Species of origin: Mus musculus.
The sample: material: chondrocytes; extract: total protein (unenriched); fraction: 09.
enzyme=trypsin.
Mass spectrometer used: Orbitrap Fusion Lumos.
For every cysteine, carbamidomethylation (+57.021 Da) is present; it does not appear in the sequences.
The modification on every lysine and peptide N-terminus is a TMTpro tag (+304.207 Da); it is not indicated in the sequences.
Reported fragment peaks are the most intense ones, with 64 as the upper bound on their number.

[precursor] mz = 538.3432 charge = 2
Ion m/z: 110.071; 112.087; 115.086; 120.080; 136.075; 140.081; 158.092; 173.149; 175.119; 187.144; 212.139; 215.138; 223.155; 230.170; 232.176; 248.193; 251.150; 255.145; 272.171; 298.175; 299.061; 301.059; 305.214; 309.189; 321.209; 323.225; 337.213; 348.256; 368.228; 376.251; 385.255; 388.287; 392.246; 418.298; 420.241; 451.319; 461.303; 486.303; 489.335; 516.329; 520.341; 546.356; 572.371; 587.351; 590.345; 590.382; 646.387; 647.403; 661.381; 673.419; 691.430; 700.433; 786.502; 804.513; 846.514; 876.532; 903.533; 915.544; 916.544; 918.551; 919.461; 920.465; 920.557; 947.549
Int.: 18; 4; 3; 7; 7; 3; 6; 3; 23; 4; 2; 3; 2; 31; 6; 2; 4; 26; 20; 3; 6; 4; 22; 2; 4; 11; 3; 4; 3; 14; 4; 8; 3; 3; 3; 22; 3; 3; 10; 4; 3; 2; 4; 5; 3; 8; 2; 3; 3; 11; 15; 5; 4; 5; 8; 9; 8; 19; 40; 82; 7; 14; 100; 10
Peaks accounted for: y(1) = 175.119, y(2) = 272.171, y(3) = 385.255, y(4) = 486.303, y(5) = 587.351, y(6) = 700.433, b(1) = 376.251, b(2) = 489.335, b(3) = 590.382, b(4) = 691.430, b(5) = 804.513, y(1)-NH3 = 158.092, y(2)-NH3 = 255.145, y(3)-NH3 = 368.228, b(3)-H2O = 572.371, b(4)-H2O = 673.419, b(5)-H2O = 786.502, a(1) = 348.256, Imm-R-NH3 = 112.087, cleaved tag = 305.214
Assignment: AITTLPR
Estimated confidence: confident
Modifications: only the fixed ones; Formula: C42[13C]7H87N11[15N]2O13; Monoisotopic mass: 1074.6722 Da; Mass error: -0.3 ppm; Matched intensity: 29%; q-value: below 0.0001; Source protein: Crooked neck-like protein 1 (Crnkl1, P63154); Protein positions: 141-147; Protein's organism: Mus musculus; Observed mass: 1074.672 Da